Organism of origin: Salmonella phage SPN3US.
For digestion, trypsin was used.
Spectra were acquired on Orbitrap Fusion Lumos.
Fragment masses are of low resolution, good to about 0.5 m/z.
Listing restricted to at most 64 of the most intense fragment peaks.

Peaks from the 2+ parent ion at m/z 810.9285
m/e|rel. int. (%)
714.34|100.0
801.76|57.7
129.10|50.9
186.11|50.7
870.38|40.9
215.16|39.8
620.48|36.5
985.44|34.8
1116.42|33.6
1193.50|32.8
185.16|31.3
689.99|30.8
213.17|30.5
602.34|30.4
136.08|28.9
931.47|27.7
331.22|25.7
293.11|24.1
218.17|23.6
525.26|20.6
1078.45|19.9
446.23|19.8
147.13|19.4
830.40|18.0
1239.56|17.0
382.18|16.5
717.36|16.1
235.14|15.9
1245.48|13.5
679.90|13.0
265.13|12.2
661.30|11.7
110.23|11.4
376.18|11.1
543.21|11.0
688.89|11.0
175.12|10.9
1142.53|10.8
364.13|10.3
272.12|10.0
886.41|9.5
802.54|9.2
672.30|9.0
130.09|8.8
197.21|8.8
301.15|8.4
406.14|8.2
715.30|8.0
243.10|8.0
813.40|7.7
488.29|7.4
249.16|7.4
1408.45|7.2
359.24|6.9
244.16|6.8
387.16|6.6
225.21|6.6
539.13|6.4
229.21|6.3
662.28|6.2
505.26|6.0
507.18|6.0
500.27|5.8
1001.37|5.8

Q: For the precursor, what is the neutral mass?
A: It comes to 1619.842 Da, via (m/z − 1.00728) × 2.

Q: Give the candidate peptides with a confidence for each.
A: EIGKDFTLDGVDLAK
Certainty: very high, 99%

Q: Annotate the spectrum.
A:
y1: 147.13
y2: 218.17
y3: 331.22
y4: 446.23
y6: 602.34
y7: 717.36
y7^2: 359.24
y8: 830.40
y9: 931.47
y10: 1078.45
y11: 1193.50
y12^2: 661.30
y13^2: 689.99
b2: 243.10
b5: 543.21
y1-H2O: 129.10
y8-NH3: 813.40
b2-H2O: 225.21
b5-H2O: 525.26
b6-H2O: 672.30
b7-H2O^2: 387.16
b8-H2O: 886.41
b9-H2O: 1001.37
a2: 215.16
a3: 272.12
precursor-H2O^2: 801.76

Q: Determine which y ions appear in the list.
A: y1, y2, y3, y4, y6, y7, y8, y9, y10, y11, y12 and y13.

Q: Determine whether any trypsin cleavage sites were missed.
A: Yes: after K4 (1 in all).

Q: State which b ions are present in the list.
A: b2 and b5.